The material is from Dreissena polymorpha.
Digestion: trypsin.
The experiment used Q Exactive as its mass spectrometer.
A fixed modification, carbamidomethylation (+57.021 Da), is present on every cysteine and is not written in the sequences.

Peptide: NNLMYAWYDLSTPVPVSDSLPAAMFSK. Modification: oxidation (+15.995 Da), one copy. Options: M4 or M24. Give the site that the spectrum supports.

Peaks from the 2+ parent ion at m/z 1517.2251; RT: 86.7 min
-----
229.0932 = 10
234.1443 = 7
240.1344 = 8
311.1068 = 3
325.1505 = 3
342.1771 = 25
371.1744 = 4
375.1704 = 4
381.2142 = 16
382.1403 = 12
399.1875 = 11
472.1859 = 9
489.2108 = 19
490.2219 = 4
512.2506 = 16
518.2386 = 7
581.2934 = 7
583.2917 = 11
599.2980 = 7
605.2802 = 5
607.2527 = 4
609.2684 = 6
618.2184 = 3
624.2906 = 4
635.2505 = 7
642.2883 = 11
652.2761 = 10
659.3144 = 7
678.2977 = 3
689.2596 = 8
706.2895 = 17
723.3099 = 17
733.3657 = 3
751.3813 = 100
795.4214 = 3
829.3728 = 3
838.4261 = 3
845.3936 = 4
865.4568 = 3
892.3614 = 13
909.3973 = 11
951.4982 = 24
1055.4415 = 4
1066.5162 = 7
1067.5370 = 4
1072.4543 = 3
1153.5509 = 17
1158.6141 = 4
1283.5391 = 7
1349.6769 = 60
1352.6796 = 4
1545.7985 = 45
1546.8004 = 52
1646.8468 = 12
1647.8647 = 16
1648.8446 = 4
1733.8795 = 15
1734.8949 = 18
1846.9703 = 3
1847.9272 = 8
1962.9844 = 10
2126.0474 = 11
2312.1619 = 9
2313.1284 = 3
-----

The site that agrees with y7 at 751.3813, y13 at 1349.6769 and y15 at 1545.7985 is M4 and not M24. The site is M4, and the peptide is written NNLM(ox)YAWYDLSTPVPVSDSLPAAMFSK.

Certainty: 99%
Assignments:
  751.3813 y7
  1349.6769 y13
  1546.8004 y15 isotope
  1545.7985 y15
  342.1771 b3
  951.4982 y9
  489.2108 b4
  1734.8949 y17 isotope
  723.3099 b6
  706.2895 b6-NH3
  1153.5509 y11
  512.2506 y4
  381.2142 y3
  1733.8795 y17
  892.3614 b7-NH3
  1646.8468 y16
  382.1403 internal M(ox)YA
  583.2917 y5
  399.1875 internal PVSD
  909.3973 b7
  229.0932 b2
  652.2761 b5
  472.1859 b4-NH3
  240.1344 internal PAA
  1283.5391 b10-NH3
  234.1443 y2
  1066.5162 y10
  659.3144 b6-CH4SO
  635.2505 b5-NH3
  845.3936 b7-CH4SO
  375.1704 internal NLM(ox)
  371.1744 internal PAAM
  1072.4543 b8
  733.3657 y7-H2O
  1846.9703 y18
  311.1068 internal M(ox)Y
  325.1505 b3-NH3